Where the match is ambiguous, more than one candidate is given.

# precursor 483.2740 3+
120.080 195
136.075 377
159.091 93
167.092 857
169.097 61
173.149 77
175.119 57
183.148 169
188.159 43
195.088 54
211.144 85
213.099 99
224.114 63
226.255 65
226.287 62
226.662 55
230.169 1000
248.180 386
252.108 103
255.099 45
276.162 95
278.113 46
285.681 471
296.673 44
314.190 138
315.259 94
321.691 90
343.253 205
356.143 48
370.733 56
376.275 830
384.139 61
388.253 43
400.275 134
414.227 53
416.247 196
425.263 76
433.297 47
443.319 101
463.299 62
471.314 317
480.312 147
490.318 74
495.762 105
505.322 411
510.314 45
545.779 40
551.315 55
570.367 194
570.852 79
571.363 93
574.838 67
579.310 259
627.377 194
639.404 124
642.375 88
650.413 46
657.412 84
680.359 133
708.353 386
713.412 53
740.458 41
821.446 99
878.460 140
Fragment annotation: 376.275 is y1 +K[+229.1629], 285.681 is y2^2+ +H[+57.0215], 627.377 is y3 +G, 314.190 is y3^2+, 740.458 is y4 +L, 370.733 is y4^2+, 416.247 is b1 +[+229.1629]-W, 579.310 is b2 +Y, 708.353 is b3 +E, 821.446 is b4 +L, 878.460 is b5 +G, 388.253 is a1, 551.315 is a2, 680.359 is a3, 136.075 is immonium Y, 159.091 is immonium W, 230.169 is intact tag
Best match: [+229.1629]-WYELGH[+57.0215]K[+229.1629]
Assignment confidence: 90%
Modified residues: a TMT 6/10/11-plex tag on the N-terminus, carbamidomethylation on H6 and a TMT 6/10/11-plex tag on K7; Monoisotopic mass: 1446.8025 Da; Precursor mass error: -1.6 ppm; Explained intensity: 45%; Bonds covered: 6 of 6; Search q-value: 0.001; Source protein: Aspartyl/asparaginyl beta-hydroxylase (ASPH, Q12797); Residues: 546-552

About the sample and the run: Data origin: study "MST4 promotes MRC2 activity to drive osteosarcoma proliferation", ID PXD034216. The sample material stems from Homo sapiens. The sample was digested using trypsin. The measurements used Orbitrap Fusion as the mass spectrometer and HCD for fragmentation.